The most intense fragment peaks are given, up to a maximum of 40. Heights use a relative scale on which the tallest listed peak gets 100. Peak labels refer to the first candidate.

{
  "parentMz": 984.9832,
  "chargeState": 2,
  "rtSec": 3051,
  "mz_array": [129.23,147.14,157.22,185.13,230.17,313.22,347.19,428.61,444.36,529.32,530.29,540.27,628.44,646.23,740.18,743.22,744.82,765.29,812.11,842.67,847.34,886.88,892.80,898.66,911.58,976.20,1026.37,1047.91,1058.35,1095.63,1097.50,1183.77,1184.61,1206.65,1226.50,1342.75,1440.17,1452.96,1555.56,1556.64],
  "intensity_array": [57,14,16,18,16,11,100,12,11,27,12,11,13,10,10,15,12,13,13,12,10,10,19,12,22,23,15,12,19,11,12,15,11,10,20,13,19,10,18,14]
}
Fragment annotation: y1 (147.14); y3 (347.19); y9 (911.58); y10 (1026.37); y12 (1226.50); y15 (1555.56); y16(2+) (842.67); y17(2+) (892.80); b2 (185.13); b5 (529.32); b6 (628.44); b7 (743.22); b10 (1058.35); y1-H2O (129.23); a2 (157.22); precursor-H2O(2+) (976.20); b5+i (530.29); y15+i (1556.64)
Sequences that fit:
1) ALTKDVDSLDFSGSSVPCK, 0.99
Mods: none | Chemical formula: C84H137N21O31S | Bond coverage: 10 of 18 | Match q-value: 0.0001 | Protein: TRPM8 channel-associated factor homolog (LOC108711268, A0A1L8GZZ1) | Organism: Xenopus laevis | Neutral mass: 1967.952 Da

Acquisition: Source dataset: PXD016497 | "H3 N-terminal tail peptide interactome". This sample is of Xenopus laevis origin. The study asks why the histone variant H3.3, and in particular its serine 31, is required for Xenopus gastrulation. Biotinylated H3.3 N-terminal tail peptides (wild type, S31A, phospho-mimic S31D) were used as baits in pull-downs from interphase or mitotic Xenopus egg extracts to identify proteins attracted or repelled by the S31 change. Streptavidin beads carrying biotinylated H3.3 tail peptides incubated with interphase or mitotic egg extracts, washed, on-bead trypsin/LysC digestion, C18 StageTip desalting; RSLCnano nanoLC coupled to an Orbitrap Fusion Tribrid; Sequest HF search (Proteome Discoverer). The sample: material: egg extract; extract: biotinylated H3.3 N-terminal tail peptide pull-down, streptavidin beads. The proteins underwent trypsin digestion. Frag. method: HCD. Low-resolution MS/MS; allow 0.5 m/z on fragment masses.